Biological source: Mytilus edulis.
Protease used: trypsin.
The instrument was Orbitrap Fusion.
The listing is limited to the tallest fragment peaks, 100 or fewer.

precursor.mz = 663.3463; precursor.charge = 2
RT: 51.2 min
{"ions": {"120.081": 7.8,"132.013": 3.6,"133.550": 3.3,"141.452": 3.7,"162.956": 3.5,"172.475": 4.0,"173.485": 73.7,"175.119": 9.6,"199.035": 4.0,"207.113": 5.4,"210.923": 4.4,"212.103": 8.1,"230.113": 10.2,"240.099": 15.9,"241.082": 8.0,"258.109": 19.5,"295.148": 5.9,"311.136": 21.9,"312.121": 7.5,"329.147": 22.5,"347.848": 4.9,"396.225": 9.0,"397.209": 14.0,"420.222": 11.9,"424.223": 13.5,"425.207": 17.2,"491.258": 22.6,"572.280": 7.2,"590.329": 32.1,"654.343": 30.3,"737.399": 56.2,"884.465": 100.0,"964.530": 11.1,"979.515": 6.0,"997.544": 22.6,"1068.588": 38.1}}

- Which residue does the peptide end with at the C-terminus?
  Arginine (R).

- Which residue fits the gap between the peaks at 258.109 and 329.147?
  Peak-to-peak difference 71.038; matches alanine (A), residue mass 71.037.

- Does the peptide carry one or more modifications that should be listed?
  None to report.

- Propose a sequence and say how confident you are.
  QEAIFFVAGTSR
Estimated confidence: secure, 99%

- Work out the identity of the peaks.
  175.119 -> y1, 420.222 -> y4, 491.258 -> y5, 590.329 -> y6, 737.399 -> y7, 884.465 -> y8, 997.544 -> y9, 1068.588 -> y10, 258.109 -> b2, 329.147 -> b3, 240.099 -> b2-H2O, 241.082 -> b2-NH3, 311.136 -> b3-H2O, 312.121 -> b3-NH3, 424.223 -> b4-H2O, 425.207 -> b4-NH3, 230.113 -> a2, 654.343 -> precursor-H2O 2+, 120.081 -> immonium F

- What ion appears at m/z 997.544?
  m/z 997.544 is identified as y9, representing the last 9 residues (IFFVAGTSR), charge 1+.

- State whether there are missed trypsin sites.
  No, none.